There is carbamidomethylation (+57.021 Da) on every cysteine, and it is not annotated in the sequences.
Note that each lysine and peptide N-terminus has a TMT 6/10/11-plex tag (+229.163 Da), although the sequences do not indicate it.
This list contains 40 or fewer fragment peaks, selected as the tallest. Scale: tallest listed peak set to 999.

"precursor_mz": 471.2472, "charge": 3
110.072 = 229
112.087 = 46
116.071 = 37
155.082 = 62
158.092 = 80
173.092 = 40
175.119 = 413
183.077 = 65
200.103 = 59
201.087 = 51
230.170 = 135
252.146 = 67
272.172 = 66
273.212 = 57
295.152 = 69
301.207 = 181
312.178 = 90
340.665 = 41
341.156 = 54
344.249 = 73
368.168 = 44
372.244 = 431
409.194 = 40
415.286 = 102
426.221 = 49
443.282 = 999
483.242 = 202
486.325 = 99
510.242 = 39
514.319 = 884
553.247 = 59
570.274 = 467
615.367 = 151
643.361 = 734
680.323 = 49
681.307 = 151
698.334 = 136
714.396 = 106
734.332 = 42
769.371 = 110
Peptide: AAAAEAQSGNHR (confidence 99%)
Modified residues: only the fixed ones
Bond coverage: 11 of 11
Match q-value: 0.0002
Species: Chlamydomonas reinhardtii
Order not fixed by the main ion series: none
Peak annotations:
110.072 = 229 [imm H]
112.087 = 46 [imm R-NH3]
116.071 = 37 [none]
155.082 = 62 [none]
158.092 = 80 [y1-NH3]
173.092 = 40 [internal AE-CO]
175.119 = 413 [y1]
183.077 = 65 [internal AE-H2O]
200.103 = 59 [internal AQ]
201.087 = 51 [internal AE]
230.170 = 135 [whole tag]
252.146 = 67 [none]
272.172 = 66 [none]
273.212 = 57 [a1]
295.152 = 69 [y2-NH3]
301.207 = 181 [b1]
312.178 = 90 [y2]
340.665 = 41 [y6-H2O(2+)]
341.156 = 54 [y6-NH3(2+)]
344.249 = 73 [a2]
368.168 = 44 [none]
372.244 = 431 [b2]
409.194 = 40 [y3-NH3]
415.286 = 102 [a3]
426.221 = 49 [y3]
443.282 = 999 [b3]
483.242 = 202 [y4]
486.325 = 99 [a4]
510.242 = 39 [none]
514.319 = 884 [b4]
553.247 = 59 [y5-NH3]
570.274 = 467 [y5]
615.367 = 151 [a5]
643.361 = 734 [b5]
680.323 = 49 [y6-H2O]
681.307 = 151 [y6-NH3]
698.334 = 136 [y6]
714.396 = 106 [b6]
734.332 = 42 [none]
769.371 = 110 [y7]

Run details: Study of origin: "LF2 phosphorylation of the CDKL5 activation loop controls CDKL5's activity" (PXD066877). The sample material stems from Chlamydomonas reinhardtii. Sample details: method: TMT 6-plex, Q Exactive Plus. Proteolysis: trypsin. Fragmentation was done with HCD.